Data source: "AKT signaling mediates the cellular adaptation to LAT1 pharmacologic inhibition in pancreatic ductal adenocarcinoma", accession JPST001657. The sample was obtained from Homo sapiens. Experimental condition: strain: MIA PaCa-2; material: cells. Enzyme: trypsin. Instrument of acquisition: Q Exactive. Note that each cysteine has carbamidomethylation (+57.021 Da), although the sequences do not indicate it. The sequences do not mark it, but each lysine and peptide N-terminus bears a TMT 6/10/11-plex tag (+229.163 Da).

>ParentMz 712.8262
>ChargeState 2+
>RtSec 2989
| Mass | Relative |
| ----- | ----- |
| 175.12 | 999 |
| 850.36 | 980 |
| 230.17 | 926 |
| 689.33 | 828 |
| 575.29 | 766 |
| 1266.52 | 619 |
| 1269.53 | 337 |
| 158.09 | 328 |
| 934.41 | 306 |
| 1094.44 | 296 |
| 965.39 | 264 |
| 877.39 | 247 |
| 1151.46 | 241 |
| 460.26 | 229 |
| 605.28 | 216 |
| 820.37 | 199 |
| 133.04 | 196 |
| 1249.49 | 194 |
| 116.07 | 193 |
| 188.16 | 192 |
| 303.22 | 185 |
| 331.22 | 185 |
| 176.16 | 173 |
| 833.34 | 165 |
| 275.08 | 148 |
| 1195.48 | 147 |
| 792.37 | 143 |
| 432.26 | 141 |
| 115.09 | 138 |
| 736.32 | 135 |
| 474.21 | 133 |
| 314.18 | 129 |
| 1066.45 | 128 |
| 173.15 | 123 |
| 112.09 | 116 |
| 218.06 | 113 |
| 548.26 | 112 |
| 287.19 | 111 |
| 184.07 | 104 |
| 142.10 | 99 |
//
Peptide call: TEDNMGGCGVR
Certainty: 99%
Modified residues: only the fixed ones; Formula: C52[13C]4H94N17[15N]O21S2; Calculated mass: 1423.6387 Da; Error: -0.6 ppm; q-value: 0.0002; Neutral mass: 1423.638 Da; Order not fixed by the main ion series: none
Peaks accounted for: 175.12 (y1), 850.36 (y8), 230.17 (intact tag), 689.33 (b4), 575.29 (b3), 158.09 (y1-NH3), 934.41 (b7), 1094.44 (b8), 965.39 (y9), 877.39 (b6), 1151.46 (b9), 460.26 (b2), 605.28 (y6), 820.37 (b5), 133.04 (imm(C(cam))), 303.22 (a1), 331.22 (b1), 833.34 (y8-NH3), 275.08 (int. GGC), 792.37 (a5), 432.26 (a2), 736.32 (y7), 474.21 (y4-NH3), 314.18 (y3-NH3), 1066.45 (a8), 112.09 (imm(R-NH3)), 218.06 (int. GC), 548.26 (y5)